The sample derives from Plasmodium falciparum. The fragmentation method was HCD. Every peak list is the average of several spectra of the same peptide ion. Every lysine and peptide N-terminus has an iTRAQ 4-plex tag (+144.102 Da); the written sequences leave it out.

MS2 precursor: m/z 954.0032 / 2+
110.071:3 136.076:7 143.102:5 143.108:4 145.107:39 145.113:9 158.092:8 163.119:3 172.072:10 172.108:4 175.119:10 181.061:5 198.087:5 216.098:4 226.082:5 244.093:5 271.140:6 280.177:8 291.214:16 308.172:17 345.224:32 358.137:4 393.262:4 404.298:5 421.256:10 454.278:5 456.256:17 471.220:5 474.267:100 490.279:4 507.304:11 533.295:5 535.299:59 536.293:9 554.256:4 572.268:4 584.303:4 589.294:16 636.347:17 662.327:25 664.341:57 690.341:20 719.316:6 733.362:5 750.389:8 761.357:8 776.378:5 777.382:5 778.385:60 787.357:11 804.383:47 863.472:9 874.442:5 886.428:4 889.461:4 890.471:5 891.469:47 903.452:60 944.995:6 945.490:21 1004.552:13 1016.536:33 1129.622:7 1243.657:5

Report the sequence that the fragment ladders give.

The precursor at m/z 954.0032, charge 2+, has a neutral mass of 1905.992 Da.

y series, C-terminal residue first, counted from water plus a proton (19.018):
y1 175.119: +156.101 = R
y3 345.224: +170.105 = a gap that may be A + V, or G + L/I (this step gives no order)
y4 474.267: +129.043 = E
y5 589.294: +115.027 = D
y6 690.341: +101.047 = T
y7 804.383: +114.042 = N
y8 903.452: +99.069 = V
y9 1016.536: +113.084 = L/I
y10 1129.622: +113.086 = L/I
y11 1243.657: +114.035 = N
From: last y ion; to: whole peptide (MH+); difference: 663.34 = a gap that this step does not resolve

We read the b series from the N-terminus, starting from a proton (1.007):
b1 308.172: +307.165 = Y with the terminal +144.10
b2 421.256: +113.084 = L/I
b3 535.299: +114.043 = N
b4 664.341: +129.042 = E
b5 778.385: +114.044 = N
b6 891.469: +113.084 = L/I
b7 1004.552: +113.083 = L/I

The steps fix YLNENLLVNTDE(170.105 Da)R, where a mass stands for residues that they leave open. Leu and Ile weigh the same, so both are written L.

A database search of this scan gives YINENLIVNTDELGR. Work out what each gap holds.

Gap 170.105 -> LG (170.106)
Peptide mass: 1905.992 Da (calculated).

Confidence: 0.99
Fragment assignments: 175.119 (y1); 345.224 (y3); 474.267 (y4); 589.294 (y5); 690.341 (y6); 804.383 (y7); 903.452 (y8); 1016.536 (y9); 1129.622 (y10); 1243.657 (y11); 308.172 (b1); 421.256 (b2); 535.299 (b3); 664.341 (b4); 778.385 (b5); 891.469 (b6); 1004.552 (b7); 158.092 (y1-NH3); 456.256 (y4-H2O); 572.268 (y5-NH3); 787.357 (y7-NH3); 886.428 (y8-NH3); 761.357 (b5-NH3); 874.442 (b6-NH3); 280.177 (a1); 393.262 (a2); 507.304 (a3); 636.347 (a4); 750.389 (a5); 863.472 (a6); 944.995 (parent-H2O^2+); 945.490 (parent-NH3^2+); 198.087 (internal NT-H2O); 216.098 (internal NT); 226.082 (internal NE-H2O); 244.093 (internal NE); 358.137 (internal NEN); 471.220 (internal INEN); 136.076 (Imm-Y); 145.107 (cleaved tag)